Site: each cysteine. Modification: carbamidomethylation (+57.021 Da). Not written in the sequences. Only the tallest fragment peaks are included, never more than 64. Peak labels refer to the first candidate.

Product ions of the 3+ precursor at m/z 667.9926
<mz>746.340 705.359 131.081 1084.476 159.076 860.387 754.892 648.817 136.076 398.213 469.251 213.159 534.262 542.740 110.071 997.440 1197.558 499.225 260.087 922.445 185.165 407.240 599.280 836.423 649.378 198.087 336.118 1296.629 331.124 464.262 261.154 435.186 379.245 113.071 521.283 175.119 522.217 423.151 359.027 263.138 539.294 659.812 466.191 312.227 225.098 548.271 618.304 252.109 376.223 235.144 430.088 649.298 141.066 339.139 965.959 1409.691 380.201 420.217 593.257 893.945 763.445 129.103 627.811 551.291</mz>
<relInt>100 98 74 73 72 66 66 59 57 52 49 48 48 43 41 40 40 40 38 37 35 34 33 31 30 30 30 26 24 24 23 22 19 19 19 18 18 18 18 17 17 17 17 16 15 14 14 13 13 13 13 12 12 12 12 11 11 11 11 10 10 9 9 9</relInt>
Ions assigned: 110.071 (Imm-H), 131.081 (a2), 136.076 (Imm-Y), 141.066 (b2-H2O), 159.076 (b2), 175.119 (y1), 185.165 (int. VI-CO), 198.087 (b3-H2O), 213.159 (int. VI), 225.098 (int. SH), 235.144 (int. YV-CO), 252.109 (int. HN), 260.087 (int. SGD), 263.138 (int. YV), 312.227 (int. VIV), 331.124 (b4), 336.118 (int. GDY), 339.139 (int. SHN), 376.223 (int. YVI), 420.217 (y4), 423.151 (int. SGDY), 435.186 (int. GDYV), 499.225 (y9++), 534.262 (y5), 542.740 (y10++), 593.257 (b6), 599.280 (y11++), 648.817 (y12++), 649.298 (y6), 705.359 (y13++), 746.340 (y7), 754.892 (y14++), 836.423 (y15++), 860.387 (y8), 893.945 (y16++), 922.445 (y17++), 965.959 (y18++), 997.440 (y9), 1084.476 (y10), 1197.558 (y11), 1296.629 (y12), 1409.691 (y13)
ID: ASGDYVIVISHNPDNGTSR [very strong, 99%]
Modifications: none; Share of listed intensity explained: 77%; Bonds covered: 16 of 18; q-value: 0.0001; Source protein: Uncharacterized protein (AXG93_3756s1000, A0A176VFB3); Position in protein: 129-147; Organism: Marchantia polymorpha; Measured neutral mass: 2000.956 Da; Order not fixed by the main ion series: G16-S18

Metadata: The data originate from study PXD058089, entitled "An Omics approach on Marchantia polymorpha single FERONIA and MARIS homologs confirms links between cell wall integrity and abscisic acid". The sample was obtained from Marchantia polymorpha. Sample conditions: run type: fraction series; material: thallus with rhizoids; pooled conditions: Tak-1, Tak-2, Mpfer-1, Mpmri-1; extract: strong cation exchange fractionation; fraction: SCX fraction 7. Enzymatic digestion was performed using trypsin. The fragmentation method was HCD, and the measurements were made on Q Exactive Plus.